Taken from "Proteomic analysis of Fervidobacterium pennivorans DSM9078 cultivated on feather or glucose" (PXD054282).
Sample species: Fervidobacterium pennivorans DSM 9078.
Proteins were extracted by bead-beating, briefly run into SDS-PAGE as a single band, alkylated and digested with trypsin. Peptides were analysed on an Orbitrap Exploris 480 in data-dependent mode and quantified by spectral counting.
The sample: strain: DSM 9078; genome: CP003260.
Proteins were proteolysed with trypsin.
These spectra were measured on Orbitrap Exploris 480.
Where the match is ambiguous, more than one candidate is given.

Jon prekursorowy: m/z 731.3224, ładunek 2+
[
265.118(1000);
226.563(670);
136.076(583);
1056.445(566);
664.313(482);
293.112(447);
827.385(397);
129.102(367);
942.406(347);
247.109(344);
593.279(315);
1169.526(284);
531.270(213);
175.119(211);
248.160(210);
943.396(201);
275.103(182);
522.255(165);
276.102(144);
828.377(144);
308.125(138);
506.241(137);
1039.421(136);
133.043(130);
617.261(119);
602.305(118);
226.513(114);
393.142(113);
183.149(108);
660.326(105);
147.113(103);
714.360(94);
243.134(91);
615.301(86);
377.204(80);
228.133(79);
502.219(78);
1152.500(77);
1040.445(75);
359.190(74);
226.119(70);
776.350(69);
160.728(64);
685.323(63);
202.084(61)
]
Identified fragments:
* 129.102 = y(1)-18
* 136.076 = imm Y
* 147.113 = y(1)
* 228.133 = LN internal
* 248.160 = y(2)
* 265.118 = a(2)
* 275.103 = b(2)-18
* 293.112 = b(2)
* 359.190 = y(3)-18
* 377.204 = y(3)
* 393.142 = NDY internal
* 506.241 = y(4)
* 593.279 = y(5)
* 617.261 = b(5)-18
* 664.313 = y(6)
* 827.385 = y(7)
* 942.406 = y(8)
* 1039.421 = y(9)-17
* 1056.445 = y(9)
* 1152.500 = y(10)-17
* 1169.526 = y(10)
Shortlist:
#1 EYLNDYASEETK, 99%
Mods: none
Formula: C63H92N14O26
Precursor error: -0.3 ppm
Intensity explained: 63%
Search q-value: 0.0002
Protein: Iron-only hydrogenase maturation protein HydG (Ferpe_0289, H9UA87)
Measured neutral mass: 1460.630 Da
Order taken from the database: E1-Y2